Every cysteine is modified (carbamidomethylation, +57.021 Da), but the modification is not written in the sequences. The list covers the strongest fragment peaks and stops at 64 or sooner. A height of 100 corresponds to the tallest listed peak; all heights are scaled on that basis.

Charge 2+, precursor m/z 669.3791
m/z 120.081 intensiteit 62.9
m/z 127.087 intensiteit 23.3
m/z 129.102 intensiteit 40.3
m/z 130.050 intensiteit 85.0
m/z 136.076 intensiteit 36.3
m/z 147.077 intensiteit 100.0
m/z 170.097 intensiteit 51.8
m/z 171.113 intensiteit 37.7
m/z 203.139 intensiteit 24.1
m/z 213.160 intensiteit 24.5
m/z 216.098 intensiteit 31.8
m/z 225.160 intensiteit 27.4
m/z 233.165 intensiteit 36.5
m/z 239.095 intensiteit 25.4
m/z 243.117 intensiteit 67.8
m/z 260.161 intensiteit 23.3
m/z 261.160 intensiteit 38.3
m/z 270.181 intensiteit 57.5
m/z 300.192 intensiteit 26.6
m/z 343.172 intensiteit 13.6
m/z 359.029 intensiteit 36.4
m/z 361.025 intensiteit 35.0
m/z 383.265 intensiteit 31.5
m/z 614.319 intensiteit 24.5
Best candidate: GLVLVAFSQYLQ
Probability: 0.80
Runners-up: other [0.20]
Fragment assignments:
| m/z | ion |
|---|---|
| 120.081 | imm F |
| 130.050 | y1-NH3 |
| 136.076 | imm Y |
| 147.077 | y1 |
| 171.113 | b2 |
| 213.160 | int LV |
| 216.098 | int SQ |
| 260.161 | y2 |
| 270.181 | b3 |
| 383.265 | b4 |

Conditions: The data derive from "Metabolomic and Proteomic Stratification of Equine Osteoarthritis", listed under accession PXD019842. Organism of origin: Equus caballus. Sample details: material: synovial fluid; extract: ProteoMiner depleted. For digestion, trypsin was used. The instrument in this experiment was Q Exactive.